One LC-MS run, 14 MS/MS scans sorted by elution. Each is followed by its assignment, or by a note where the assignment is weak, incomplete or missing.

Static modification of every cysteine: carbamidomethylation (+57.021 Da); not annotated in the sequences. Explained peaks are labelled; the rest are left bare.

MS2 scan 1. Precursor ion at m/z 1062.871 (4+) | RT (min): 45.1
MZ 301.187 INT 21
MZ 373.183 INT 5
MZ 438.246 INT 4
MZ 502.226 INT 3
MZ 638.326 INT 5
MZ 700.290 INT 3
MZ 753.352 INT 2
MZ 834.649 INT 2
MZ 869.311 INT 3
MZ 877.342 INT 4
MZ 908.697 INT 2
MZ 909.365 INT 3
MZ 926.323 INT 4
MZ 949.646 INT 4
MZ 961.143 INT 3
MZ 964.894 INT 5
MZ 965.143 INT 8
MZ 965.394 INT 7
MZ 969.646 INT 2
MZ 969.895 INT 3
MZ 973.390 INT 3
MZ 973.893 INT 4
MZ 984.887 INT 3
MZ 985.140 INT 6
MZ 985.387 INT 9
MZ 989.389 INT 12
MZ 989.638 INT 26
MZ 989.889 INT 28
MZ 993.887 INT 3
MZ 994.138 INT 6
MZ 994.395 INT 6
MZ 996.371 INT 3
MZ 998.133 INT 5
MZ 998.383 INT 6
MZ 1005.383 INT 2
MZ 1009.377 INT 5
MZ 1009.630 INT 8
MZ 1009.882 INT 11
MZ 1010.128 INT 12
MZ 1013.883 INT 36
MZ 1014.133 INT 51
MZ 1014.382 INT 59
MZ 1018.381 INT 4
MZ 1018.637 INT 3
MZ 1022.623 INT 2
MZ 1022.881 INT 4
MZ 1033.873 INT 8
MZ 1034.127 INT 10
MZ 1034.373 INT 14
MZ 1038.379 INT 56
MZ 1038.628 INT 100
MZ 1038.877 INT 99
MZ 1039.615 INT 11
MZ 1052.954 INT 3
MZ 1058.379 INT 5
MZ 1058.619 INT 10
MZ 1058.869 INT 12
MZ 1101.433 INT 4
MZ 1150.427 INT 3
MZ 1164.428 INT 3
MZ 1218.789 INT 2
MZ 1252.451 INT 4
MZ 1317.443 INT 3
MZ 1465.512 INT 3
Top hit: no peptide assigned

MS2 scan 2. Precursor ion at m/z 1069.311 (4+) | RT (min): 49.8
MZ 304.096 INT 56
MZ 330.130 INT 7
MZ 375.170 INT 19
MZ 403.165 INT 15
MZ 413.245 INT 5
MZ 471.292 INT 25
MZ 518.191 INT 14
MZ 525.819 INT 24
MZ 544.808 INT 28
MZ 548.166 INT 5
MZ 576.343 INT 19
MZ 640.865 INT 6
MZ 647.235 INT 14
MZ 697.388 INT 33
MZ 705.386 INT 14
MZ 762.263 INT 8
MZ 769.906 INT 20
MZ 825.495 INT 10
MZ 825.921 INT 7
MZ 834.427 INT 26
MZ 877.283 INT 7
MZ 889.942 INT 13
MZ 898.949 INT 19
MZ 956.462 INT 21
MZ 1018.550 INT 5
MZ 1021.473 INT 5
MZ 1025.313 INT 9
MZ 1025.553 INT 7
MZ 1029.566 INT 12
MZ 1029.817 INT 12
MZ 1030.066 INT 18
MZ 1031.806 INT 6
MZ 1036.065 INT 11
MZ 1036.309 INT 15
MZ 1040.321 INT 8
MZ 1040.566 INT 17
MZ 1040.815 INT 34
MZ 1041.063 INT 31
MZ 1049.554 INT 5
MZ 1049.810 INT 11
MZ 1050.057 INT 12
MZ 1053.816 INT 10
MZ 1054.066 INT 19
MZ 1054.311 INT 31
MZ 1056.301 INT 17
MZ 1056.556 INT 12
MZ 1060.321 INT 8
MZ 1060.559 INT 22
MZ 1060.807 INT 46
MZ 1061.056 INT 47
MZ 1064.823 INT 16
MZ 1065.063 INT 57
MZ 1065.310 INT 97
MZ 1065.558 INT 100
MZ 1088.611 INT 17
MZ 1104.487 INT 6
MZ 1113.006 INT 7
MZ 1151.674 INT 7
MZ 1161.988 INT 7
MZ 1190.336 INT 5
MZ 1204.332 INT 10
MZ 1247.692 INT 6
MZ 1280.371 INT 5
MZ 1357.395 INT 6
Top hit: unknown

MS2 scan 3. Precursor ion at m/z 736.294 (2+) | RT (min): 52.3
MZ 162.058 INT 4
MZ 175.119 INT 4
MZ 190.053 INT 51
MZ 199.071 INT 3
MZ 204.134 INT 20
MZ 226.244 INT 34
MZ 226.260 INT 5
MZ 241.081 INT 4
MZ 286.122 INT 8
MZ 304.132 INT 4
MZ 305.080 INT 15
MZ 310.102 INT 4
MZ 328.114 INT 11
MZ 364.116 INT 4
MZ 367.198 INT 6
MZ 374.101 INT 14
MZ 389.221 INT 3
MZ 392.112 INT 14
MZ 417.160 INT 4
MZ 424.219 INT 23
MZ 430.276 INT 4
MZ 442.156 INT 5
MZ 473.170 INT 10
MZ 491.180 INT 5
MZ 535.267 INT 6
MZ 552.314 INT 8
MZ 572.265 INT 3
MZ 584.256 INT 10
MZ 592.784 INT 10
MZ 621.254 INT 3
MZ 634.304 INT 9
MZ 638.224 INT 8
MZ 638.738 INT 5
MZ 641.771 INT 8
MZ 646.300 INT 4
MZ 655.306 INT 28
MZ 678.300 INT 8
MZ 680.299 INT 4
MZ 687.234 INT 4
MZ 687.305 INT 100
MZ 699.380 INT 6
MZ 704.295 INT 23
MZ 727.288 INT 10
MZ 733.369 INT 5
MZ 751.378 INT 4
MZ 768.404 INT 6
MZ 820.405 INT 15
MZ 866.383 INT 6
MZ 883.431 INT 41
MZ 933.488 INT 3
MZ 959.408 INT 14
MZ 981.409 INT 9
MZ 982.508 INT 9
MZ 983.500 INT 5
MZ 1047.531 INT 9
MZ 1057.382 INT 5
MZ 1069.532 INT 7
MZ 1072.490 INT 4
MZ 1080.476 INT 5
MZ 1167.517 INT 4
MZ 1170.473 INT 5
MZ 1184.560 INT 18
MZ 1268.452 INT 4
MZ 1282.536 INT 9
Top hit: unknown

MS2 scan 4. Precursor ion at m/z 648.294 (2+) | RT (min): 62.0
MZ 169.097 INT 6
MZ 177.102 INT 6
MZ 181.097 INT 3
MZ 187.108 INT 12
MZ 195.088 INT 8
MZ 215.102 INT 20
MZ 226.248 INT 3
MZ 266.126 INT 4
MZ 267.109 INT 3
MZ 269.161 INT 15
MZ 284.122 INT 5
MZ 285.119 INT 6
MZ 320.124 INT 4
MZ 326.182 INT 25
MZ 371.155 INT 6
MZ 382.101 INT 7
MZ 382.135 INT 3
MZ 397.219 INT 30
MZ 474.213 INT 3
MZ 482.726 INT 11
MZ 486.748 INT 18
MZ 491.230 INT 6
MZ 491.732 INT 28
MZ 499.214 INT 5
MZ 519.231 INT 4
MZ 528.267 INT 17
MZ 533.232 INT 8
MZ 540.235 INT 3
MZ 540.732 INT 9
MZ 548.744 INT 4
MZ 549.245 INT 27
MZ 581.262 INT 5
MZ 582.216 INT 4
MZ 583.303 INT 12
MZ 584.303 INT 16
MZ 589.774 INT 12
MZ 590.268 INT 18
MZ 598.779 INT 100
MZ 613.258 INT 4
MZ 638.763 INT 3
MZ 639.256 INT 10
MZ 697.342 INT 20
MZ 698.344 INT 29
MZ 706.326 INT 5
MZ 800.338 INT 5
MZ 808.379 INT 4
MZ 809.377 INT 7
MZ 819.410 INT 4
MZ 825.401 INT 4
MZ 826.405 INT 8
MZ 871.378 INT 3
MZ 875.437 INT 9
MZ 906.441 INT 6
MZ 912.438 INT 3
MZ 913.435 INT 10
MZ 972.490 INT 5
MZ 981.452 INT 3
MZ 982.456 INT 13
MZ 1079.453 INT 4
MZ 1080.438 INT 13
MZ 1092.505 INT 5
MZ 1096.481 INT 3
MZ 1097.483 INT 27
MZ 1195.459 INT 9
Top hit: unidentified

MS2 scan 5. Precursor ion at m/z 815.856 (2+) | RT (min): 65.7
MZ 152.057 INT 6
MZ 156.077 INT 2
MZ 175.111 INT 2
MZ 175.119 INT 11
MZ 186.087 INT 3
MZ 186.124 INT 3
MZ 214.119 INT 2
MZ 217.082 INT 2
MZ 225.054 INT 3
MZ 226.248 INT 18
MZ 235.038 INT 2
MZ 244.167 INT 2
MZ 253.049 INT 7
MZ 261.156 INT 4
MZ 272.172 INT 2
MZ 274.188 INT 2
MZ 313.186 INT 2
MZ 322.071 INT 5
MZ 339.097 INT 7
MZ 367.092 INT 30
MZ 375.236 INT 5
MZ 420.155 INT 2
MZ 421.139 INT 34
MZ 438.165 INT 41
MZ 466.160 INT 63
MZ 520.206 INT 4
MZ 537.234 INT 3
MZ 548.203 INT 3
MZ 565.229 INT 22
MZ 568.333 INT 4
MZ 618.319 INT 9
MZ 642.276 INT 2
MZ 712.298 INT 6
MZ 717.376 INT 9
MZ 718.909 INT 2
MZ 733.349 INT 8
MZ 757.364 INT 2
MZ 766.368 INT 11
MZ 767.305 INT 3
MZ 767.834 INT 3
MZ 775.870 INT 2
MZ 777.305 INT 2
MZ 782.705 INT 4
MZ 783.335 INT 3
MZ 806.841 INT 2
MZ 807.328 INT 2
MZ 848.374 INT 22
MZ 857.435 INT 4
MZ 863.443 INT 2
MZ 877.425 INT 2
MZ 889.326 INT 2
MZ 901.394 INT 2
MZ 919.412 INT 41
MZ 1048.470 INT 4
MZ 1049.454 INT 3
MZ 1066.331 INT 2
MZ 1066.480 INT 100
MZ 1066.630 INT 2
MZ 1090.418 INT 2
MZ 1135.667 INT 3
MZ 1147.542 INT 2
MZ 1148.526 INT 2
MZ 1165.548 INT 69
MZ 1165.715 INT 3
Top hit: unassigned

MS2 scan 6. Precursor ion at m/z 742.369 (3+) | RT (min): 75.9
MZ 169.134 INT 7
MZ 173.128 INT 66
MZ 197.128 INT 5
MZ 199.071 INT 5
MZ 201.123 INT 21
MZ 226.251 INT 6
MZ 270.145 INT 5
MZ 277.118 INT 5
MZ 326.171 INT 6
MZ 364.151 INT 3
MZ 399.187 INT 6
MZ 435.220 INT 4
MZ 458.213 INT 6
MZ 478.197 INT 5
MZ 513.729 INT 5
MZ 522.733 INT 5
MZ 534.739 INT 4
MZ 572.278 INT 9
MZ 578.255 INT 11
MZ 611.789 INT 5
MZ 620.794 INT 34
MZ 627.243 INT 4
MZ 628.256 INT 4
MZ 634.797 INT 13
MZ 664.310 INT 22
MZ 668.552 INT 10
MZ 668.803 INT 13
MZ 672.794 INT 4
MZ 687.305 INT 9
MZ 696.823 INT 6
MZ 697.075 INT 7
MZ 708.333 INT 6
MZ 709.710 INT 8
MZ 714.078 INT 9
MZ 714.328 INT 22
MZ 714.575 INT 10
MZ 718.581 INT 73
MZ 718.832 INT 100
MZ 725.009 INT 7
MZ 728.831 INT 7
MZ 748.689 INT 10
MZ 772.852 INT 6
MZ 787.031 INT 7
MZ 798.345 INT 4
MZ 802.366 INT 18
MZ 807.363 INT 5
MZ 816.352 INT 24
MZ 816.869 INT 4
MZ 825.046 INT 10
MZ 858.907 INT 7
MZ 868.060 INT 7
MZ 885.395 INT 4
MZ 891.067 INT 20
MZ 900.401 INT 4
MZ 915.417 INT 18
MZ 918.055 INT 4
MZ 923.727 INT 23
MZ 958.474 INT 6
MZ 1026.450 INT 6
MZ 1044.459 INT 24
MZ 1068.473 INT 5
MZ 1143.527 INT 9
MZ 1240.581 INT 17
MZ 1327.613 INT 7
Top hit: none found

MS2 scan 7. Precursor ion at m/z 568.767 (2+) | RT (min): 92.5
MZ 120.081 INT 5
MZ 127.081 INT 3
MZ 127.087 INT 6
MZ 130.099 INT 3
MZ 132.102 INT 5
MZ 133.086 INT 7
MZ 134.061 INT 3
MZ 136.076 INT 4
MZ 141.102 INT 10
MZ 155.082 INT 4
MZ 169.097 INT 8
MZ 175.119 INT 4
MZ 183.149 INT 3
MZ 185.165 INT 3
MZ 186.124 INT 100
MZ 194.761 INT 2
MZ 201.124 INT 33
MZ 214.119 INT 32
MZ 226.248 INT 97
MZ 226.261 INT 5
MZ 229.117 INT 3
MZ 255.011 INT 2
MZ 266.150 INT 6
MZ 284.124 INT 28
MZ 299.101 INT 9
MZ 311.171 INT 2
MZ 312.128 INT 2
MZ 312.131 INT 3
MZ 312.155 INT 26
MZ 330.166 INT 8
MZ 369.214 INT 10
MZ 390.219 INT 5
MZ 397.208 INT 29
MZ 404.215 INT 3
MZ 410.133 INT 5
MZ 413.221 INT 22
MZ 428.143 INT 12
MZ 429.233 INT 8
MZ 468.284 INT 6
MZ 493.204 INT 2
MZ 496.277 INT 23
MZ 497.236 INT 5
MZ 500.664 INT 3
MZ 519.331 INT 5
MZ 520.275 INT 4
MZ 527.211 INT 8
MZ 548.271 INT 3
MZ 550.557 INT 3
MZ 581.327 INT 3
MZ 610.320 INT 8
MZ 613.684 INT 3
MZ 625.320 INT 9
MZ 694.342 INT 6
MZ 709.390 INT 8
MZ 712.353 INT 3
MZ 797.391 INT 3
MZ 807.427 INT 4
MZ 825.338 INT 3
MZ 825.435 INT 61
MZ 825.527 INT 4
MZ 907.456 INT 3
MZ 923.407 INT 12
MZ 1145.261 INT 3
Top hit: not identified

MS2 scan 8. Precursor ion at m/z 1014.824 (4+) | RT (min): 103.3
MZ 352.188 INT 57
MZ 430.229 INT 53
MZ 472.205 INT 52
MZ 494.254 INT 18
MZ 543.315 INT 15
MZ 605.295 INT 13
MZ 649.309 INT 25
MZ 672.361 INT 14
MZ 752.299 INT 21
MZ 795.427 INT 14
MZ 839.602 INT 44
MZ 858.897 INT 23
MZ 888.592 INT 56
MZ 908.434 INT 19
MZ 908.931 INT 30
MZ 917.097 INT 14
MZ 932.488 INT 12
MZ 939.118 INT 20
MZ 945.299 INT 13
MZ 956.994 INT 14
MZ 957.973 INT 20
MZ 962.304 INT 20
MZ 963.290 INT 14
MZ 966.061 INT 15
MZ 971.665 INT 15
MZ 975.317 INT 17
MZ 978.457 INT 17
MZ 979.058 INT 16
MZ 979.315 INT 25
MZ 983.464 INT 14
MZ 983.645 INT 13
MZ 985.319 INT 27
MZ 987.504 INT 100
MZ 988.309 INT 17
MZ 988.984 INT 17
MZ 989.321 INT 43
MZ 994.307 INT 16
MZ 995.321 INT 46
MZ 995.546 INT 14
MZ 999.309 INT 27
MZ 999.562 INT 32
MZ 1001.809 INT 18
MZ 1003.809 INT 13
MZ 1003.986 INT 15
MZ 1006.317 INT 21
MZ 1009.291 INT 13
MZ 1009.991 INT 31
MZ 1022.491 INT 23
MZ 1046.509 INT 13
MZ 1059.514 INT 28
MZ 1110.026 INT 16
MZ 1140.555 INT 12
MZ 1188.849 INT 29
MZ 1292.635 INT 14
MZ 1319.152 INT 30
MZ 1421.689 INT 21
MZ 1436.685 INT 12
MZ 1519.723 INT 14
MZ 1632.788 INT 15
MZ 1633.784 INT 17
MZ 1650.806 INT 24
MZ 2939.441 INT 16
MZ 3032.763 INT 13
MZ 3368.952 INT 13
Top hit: not identified

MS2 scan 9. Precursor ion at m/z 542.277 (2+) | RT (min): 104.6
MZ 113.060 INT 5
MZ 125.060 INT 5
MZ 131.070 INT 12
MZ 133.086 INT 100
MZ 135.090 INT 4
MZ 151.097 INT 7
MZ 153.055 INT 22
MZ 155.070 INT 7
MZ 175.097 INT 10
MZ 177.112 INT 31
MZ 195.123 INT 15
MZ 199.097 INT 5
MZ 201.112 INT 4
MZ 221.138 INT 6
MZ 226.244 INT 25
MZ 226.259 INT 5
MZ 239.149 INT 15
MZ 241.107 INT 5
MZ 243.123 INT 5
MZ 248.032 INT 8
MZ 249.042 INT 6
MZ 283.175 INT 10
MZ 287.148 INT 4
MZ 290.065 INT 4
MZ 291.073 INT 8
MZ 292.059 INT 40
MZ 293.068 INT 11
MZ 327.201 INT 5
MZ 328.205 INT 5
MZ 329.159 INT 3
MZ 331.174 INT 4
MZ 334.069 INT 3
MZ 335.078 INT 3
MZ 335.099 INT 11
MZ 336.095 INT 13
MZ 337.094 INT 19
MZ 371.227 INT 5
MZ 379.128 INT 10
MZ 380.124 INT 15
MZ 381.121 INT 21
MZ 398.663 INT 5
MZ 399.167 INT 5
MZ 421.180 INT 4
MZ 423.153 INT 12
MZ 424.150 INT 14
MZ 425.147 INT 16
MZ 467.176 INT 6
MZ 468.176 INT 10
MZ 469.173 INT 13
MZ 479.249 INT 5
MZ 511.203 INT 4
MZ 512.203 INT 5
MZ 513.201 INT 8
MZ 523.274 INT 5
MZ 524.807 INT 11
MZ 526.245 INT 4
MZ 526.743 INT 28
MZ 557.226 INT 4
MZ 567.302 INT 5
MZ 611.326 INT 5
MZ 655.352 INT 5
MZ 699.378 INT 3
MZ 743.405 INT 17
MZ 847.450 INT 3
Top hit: unidentified

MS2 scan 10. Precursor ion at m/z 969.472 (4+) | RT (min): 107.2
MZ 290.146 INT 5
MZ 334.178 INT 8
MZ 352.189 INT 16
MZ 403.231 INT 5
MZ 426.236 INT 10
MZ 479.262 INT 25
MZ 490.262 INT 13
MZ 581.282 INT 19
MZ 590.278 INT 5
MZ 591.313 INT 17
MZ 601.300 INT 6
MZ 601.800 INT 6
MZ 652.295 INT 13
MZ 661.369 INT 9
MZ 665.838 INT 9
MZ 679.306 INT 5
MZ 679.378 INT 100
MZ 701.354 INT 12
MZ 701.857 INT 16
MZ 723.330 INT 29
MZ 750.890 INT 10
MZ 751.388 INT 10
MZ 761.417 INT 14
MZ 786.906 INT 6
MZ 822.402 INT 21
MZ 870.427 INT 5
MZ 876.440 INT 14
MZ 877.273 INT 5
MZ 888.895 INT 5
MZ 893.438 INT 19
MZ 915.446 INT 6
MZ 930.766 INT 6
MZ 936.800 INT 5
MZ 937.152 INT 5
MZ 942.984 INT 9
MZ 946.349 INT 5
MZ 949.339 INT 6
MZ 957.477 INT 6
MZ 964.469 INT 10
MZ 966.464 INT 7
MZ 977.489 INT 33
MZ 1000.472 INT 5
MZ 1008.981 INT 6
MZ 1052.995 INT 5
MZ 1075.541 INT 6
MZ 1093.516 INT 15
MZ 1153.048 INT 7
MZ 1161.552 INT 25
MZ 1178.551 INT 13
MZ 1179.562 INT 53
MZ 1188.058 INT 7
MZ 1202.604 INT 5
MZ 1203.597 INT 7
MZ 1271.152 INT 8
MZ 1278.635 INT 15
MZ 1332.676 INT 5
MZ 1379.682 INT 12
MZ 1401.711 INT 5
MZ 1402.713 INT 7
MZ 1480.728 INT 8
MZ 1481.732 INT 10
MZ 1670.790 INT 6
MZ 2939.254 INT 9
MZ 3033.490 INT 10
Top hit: unknown

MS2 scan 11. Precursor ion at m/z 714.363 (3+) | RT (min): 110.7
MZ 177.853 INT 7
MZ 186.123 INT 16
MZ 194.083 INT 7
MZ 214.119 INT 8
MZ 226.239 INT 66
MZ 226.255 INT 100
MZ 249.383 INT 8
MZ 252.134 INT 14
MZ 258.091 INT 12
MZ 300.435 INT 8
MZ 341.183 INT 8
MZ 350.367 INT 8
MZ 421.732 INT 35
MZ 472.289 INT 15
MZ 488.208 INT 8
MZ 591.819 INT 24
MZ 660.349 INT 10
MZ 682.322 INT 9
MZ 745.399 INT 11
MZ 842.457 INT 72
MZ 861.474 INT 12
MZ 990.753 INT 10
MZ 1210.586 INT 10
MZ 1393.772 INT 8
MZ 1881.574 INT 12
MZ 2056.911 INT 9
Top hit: none found

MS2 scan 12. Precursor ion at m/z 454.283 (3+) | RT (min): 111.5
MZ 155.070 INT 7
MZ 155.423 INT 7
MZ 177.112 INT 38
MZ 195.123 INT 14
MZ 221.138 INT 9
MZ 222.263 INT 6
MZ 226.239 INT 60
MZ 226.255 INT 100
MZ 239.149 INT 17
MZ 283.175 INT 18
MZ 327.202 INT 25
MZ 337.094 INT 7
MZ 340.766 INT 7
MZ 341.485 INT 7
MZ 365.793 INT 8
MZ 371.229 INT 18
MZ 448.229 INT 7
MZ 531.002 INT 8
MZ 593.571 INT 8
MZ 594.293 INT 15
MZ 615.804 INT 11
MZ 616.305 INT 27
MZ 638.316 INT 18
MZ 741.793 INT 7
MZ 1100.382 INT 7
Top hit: no peptide assigned

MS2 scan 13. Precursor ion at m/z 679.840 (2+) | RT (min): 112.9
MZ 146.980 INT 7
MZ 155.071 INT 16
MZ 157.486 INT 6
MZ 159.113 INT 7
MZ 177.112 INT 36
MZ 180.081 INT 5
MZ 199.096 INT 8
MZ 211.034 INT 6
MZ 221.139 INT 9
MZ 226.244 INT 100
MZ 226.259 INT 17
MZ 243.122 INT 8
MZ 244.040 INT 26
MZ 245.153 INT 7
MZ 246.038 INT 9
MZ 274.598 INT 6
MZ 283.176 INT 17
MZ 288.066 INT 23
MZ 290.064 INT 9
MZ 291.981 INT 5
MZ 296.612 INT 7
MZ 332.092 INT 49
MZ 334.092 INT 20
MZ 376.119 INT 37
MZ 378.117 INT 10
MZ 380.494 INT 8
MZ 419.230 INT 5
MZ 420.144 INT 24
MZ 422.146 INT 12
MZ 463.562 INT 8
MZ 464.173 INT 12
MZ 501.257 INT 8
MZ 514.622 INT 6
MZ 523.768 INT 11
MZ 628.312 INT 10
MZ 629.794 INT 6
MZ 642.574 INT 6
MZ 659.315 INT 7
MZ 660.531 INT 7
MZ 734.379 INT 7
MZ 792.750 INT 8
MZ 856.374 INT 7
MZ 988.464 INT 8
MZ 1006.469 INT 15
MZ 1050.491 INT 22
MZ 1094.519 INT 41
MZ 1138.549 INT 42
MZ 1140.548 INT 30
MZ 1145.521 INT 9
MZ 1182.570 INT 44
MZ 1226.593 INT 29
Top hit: unassigned

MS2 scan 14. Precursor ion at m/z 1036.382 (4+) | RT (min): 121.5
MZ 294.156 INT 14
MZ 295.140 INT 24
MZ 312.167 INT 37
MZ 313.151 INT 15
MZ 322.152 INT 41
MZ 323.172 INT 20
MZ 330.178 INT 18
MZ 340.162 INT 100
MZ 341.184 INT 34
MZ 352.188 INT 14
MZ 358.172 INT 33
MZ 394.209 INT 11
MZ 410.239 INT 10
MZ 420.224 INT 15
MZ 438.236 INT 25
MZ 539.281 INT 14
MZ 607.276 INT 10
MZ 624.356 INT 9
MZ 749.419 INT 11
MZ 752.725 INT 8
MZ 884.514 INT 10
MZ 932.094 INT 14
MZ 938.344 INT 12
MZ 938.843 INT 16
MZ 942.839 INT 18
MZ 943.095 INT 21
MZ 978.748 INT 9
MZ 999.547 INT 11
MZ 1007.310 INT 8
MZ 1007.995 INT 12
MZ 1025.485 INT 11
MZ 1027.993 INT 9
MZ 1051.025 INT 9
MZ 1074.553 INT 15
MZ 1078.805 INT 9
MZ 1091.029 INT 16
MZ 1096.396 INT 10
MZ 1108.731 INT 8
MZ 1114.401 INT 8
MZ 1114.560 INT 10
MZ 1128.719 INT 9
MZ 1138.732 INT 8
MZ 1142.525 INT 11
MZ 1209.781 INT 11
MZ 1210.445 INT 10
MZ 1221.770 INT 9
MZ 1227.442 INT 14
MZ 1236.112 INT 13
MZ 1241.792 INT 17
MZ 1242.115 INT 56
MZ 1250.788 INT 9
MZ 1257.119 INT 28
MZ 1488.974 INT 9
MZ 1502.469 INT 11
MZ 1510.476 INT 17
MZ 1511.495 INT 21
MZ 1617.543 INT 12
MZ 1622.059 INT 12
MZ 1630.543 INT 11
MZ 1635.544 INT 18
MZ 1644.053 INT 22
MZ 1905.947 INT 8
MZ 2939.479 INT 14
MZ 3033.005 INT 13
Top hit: no peptide assigned

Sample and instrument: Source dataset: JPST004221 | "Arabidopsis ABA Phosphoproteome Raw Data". Sample: Arabidopsis thaliana. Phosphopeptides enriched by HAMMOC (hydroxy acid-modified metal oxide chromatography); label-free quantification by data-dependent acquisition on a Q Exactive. Experimental condition: strain: Col-0; genotype: wild type; material: root; treatment: abscisic acid (ABA); dose: 50 µM; time: 0 min; extract: phosphopeptide enrichment (HAMMOC). Digestion enzyme: trypsin. Acquired on Q Exactive with HCD.